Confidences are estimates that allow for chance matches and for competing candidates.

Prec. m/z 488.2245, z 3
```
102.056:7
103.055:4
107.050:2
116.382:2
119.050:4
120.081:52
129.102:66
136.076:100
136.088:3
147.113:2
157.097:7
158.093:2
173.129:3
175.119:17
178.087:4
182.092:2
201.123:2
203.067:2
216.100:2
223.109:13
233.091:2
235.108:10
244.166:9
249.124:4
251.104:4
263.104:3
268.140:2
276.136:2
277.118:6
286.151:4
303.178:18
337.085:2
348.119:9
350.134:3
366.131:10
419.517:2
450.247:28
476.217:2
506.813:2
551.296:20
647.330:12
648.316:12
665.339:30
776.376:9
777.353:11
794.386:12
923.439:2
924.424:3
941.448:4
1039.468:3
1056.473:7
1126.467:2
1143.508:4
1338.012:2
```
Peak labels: 102.056 (Imm-E) | 120.081 (Imm-F) | 129.102 (a2+) | 136.076 (Imm-Y) | 157.097 (b2+) | 158.093 (y1-NH3+) | 175.119 (y1+) | 203.067 (int. SD) | 216.100 (int. NT) | 223.109 (int. YS-CO) | 233.091 (int. YS-H2O) | 235.108 (int. DF-CO) | 249.124 (int. TF) | 251.104 (int. YS) | 263.104 (int. DF) | 276.136 (int. FQ) | 277.118 (int. FE) | 286.151 (y2-NH3+) | 303.178 (y2+) | 348.119 (int. YSD-H2O) | 350.134 (int. SDF) | 366.131 (int. YSD) | 450.247 (y3+) | 551.296 (y4+) | 647.330 (y5-H2O+) | 648.316 (y5-NH3+) | 665.339 (y5+) | 776.376 (y6-H2O+) | 777.353 (y6-NH3+) | 794.386 (y6+) | 923.439 (y7-H2O+) | 924.424 (y7-NH3+) | 941.448 (y7+) | 1056.473 (y8+) | 1143.508 (y9+)
Plausible peptides:
1. GVYSDFENTFQR	0.99
Mods: none | Monoisotopic mass: 1461.6525 Da | Precursor error: -0.5 ppm | Share of listed intensity explained: 90% | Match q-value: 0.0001 | Measured neutral mass: 1461.652 Da | Residues the ladder does not order: G1-V2

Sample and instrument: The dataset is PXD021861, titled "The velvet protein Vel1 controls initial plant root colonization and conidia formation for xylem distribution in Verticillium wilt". The sample is from Verticillium dahliae JR2. The peptides come from proteins digested with trypsin. The measurements were made on Q Exactive HF. Fragments with a clear isotope pattern were recalculated as singly charged ions.